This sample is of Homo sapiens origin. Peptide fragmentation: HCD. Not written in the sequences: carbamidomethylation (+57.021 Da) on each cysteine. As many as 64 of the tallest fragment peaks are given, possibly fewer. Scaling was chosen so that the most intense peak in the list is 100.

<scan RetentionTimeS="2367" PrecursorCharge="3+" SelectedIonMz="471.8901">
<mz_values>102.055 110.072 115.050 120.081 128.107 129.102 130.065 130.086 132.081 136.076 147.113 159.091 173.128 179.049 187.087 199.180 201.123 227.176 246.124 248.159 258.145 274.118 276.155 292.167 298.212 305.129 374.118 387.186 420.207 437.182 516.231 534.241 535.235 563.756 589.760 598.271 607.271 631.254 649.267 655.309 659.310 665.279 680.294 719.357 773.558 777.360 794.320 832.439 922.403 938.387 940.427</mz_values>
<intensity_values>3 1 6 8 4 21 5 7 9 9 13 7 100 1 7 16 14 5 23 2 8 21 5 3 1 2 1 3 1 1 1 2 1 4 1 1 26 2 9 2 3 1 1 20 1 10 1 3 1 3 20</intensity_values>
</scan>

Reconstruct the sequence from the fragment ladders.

For the precursor at m/z 471.8901 in charge state 3+, the neutral mass is 1412.648 Da.

y ions in order from the C-terminus, measured from water plus a proton (19.018):
y1 147.113: +128.095 = K
y2 276.155: +129.042 = E
y4 534.241: +258.086 = possibly E + E
y5 649.267: +115.026 = D
y6 777.360: +128.093 = K
y7 940.427: +163.067 = Y
Gap from the last y ion to MH+: 473.23 = a stretch that the mass alone does not identify

What the steps support is (473.23 Da)YKD(258.086 Da)EK; they leave the rest open.

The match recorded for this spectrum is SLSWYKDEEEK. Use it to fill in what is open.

473.23 = SLSW (calculated 473.227)
258.086 = EE (calculated 258.085)
Whole peptide: calculated 1412.646 Da, measured 1412.648.

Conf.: 99%
Peak identities:
m/z 102.06: E immonium
m/z 129.10: y1-H2O
m/z 130.09: y1-NH3
m/z 136.08: Y immonium
m/z 147.11: y1
m/z 159.09: W immonium
m/z 173.13: a2
m/z 201.12: b2
m/z 246.12: internal SW-CO
m/z 258.15: y2-H2O
m/z 274.12: internal SW
m/z 276.16: y2
m/z 292.17: internal YK
m/z 374.12: internal DEE
m/z 387.19: y3-H2O
m/z 437.18: internal SWY
m/z 516.23: y4-H2O
m/z 534.24: y4
m/z 563.76: y8^2+
m/z 598.27: y9-H2O^2+
m/z 607.27: y9^2+
m/z 631.25: y5-H2O
m/z 649.27: y5
m/z 777.36: y6
m/z 940.43: y7